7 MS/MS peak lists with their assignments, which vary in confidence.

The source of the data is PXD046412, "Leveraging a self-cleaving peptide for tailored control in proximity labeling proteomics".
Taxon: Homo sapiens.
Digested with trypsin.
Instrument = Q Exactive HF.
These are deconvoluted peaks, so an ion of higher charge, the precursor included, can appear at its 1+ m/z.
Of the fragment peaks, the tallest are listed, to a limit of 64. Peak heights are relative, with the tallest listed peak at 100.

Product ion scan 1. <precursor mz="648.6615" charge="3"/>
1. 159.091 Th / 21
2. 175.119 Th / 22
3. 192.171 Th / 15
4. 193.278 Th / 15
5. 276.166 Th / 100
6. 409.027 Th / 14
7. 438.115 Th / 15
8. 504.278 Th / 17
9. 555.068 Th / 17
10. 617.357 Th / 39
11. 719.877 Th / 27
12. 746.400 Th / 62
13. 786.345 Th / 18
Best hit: DGLNEAWADLLELIDTR
Confidence: 90%
Ions assigned:
imm. W	159.091
y_1	175.119
y_2	276.166
y_4	504.278
y_5	617.357
y_6	746.400
b_7	786.345

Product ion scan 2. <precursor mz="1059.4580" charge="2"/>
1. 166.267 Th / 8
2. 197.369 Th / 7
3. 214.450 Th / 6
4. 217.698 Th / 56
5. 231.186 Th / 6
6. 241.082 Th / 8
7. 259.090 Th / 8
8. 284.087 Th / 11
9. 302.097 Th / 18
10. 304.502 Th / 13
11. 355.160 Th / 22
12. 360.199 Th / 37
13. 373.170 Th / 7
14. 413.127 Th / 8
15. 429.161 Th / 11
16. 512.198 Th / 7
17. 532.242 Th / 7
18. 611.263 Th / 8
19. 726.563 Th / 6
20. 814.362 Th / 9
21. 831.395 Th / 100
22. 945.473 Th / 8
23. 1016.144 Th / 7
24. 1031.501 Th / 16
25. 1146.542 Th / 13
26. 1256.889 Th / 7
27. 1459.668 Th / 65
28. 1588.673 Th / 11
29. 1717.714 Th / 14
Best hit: EGDVEEPTDDSLPTTGDAGGR
Confidence: 90%
Ions assigned:
internal-EE-H2O	241.082
internal-EE	259.090
b_3-H2O	284.087
b_3	302.097
y_4	360.199
internal-PTDD	429.161
b_5-H2O	512.198
y_6	532.242
y_9-NH3	814.362
y_9	831.395
y_11	1031.501
y_12	1146.542
y_15	1459.668

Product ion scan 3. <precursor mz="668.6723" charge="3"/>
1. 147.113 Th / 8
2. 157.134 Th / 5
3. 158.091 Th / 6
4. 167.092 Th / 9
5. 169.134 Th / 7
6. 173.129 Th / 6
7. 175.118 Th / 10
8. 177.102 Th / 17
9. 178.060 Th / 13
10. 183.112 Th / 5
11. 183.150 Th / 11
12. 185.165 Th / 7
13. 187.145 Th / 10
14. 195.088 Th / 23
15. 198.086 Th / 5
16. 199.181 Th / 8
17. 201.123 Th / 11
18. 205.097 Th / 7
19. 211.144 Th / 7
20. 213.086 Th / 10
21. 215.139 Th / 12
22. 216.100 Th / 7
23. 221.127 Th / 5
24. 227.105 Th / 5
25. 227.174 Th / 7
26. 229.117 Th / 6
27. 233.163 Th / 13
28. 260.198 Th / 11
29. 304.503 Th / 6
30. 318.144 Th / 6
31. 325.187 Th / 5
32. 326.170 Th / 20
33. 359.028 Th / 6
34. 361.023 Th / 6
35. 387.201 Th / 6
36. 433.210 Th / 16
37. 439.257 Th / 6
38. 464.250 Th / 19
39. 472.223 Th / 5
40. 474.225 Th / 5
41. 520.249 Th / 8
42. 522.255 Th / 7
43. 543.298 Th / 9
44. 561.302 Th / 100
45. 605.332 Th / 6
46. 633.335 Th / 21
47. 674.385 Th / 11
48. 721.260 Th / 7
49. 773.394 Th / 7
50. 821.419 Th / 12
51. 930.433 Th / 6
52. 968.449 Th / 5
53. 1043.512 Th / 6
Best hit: GHPDLIMGFNTFLPPGYK
Confidence: 90%
Ions assigned:
y_1	147.113
a_2	167.092
b_2	195.088
internal-PGY	318.144
internal-PDL	326.170
internal-PDLI	439.257
y_4	464.250
b_5	520.249
y_5	561.302
b_6	633.335
y_6	674.385

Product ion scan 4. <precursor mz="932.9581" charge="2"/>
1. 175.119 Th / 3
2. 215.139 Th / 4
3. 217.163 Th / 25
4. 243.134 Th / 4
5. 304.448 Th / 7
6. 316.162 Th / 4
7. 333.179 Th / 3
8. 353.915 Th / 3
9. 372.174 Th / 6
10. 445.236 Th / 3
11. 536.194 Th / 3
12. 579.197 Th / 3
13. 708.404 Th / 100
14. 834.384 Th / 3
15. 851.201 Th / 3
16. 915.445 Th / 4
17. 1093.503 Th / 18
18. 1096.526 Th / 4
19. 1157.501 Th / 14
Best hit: FEAFIEGSFEEYLKR
Confidence: 45%
Ions assigned:
y_1	175.119
internal-IE-CO	215.139
internal-IE	243.134
y_5	708.404
b_10	1157.501

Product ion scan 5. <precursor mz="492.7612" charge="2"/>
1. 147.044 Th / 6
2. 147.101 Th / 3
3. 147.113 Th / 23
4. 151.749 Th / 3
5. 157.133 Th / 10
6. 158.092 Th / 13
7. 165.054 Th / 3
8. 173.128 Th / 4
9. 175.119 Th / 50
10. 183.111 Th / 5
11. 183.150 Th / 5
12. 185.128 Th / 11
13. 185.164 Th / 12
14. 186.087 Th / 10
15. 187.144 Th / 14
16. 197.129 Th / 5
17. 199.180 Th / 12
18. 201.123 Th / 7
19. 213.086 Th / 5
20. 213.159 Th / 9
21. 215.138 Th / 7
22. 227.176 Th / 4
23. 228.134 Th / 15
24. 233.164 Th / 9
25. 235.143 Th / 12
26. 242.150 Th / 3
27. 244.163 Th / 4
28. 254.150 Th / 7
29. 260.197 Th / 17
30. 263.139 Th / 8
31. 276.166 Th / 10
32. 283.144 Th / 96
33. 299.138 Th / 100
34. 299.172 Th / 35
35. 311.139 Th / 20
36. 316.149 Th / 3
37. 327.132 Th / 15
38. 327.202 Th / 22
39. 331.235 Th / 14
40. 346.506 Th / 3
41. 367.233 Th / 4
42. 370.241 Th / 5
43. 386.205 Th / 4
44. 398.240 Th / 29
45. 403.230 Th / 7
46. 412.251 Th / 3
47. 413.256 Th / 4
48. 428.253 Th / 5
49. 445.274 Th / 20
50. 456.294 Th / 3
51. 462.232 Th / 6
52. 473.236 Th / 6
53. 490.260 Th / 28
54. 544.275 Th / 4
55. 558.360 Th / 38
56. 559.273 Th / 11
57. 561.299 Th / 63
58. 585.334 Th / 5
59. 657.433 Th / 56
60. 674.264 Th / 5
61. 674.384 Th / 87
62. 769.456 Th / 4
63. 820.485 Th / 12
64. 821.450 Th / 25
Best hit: YFLASLDR
Confidence: 99%
Ions assigned:
y_1-NH3	158.092
y_1	175.119
a_2	283.144
b_2	311.139
internal-SLD	316.149
y_3-NH3	386.205
y_3	403.230
y_4-NH3	473.236
y_4	490.260
y_5-NH3	544.275
y_5	561.299
y_6	674.384
y_7	821.450

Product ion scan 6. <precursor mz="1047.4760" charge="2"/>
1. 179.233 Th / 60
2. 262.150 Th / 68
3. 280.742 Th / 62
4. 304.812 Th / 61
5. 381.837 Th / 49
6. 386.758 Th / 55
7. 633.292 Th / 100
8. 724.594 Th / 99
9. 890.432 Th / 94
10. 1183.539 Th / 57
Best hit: ELNEFKSTEMEVHEESR
Confidence: 60%
Ions assigned:
y_2	262.150
b_5	633.292

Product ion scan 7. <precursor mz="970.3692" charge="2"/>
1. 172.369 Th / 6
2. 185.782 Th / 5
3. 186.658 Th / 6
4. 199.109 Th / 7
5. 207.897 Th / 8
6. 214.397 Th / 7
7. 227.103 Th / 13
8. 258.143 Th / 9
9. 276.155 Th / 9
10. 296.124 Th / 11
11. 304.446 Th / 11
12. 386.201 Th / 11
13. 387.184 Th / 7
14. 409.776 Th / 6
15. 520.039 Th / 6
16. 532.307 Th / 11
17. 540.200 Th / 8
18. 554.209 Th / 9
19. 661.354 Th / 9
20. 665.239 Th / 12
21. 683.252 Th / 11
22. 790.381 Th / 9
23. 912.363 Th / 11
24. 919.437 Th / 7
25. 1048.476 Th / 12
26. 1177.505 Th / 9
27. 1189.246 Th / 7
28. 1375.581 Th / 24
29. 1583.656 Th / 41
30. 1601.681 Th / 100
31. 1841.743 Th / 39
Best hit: [Gln->pyro-Glu]-QPSQADTGGDDSDEDYEK
Confidence: 60%
Ions assigned:
y_2-H2O	258.143
y_2	276.155
b_3	296.124